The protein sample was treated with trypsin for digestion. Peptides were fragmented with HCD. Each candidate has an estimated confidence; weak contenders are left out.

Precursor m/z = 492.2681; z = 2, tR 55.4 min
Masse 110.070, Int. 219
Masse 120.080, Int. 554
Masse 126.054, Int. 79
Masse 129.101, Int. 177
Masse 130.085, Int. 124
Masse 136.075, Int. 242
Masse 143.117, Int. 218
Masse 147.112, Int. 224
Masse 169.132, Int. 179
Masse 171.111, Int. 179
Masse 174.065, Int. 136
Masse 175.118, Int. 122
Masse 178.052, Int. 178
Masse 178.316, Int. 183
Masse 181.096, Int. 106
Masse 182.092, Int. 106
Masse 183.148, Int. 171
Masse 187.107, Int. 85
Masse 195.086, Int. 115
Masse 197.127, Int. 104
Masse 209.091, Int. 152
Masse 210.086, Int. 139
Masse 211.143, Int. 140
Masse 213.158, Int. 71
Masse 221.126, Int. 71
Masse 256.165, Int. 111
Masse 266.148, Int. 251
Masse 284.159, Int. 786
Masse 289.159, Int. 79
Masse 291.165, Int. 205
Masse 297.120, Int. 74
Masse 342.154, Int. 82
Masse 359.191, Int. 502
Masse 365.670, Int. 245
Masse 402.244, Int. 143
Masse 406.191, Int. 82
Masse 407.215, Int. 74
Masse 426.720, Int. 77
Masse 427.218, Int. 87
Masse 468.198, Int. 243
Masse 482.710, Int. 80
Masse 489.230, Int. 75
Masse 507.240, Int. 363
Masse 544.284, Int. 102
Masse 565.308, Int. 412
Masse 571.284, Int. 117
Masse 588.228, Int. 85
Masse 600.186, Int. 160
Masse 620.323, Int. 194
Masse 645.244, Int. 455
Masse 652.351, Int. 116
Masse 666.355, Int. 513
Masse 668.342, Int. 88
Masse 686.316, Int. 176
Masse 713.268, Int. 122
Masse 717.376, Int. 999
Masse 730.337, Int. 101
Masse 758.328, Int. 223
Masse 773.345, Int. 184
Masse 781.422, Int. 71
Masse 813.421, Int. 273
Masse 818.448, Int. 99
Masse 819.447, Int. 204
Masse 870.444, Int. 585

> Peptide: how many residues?
The peptide is 8 residues long.

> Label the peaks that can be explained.
175.118 = y1; 289.159 = y2; 402.244 = y3; 565.308 = y4; 666.355 = y5; 813.421 = y6; 407.215 = y6++; 870.444 = y7; 171.111 = b2; 426.720 = y7-H2O++; 427.218 = y7-NH3++; 143.117 = a2; 120.080 = imm F; 136.075 = imm Y

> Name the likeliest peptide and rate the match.
LGFTYLNR (prob. 99%)

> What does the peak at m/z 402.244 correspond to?
The annotation at m/z 402.244 is y3, which stands for the last 3 residues (LNR), charge 1+.

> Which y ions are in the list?
y1, y2, y3, y4, y5, y6 and y7.

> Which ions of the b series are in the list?
b2.